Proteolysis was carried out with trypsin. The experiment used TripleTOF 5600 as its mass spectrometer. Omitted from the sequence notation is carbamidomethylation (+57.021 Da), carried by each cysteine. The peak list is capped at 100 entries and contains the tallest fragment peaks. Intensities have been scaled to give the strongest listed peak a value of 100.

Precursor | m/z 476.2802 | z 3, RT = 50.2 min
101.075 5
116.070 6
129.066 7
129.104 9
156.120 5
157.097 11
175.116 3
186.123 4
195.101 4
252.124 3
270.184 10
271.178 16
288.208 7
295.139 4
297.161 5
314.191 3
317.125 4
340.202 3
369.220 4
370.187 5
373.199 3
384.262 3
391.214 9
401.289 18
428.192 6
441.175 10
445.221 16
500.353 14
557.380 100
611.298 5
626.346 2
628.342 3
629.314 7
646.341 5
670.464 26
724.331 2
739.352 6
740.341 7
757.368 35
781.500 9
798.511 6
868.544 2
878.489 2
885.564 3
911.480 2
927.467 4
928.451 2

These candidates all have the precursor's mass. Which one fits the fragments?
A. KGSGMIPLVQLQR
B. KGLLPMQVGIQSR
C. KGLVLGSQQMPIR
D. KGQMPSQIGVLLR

KGQMPSQIGVLLR (D).

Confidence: high
Annotated peaks:
ion	m/z
y1	175.12
y2	288.21
y3	401.29
y4	500.35
y5	557.38
y6	670.46
y7	798.51
y8	885.56
b2	186.12
b4	445.22
b6	629.31
b7	757.37
b9	927.47
y2-NH3	271.18
y3-NH3	384.26
y7-NH3	781.50
b3-NH3	297.16
b4-NH3	428.19
b6-H2O	611.30
b7-H2O	739.35
b7-NH3	740.34
b7-H2O²⁺	370.19
int GV-CO	129.10
int GV	157.10
int IGV	270.18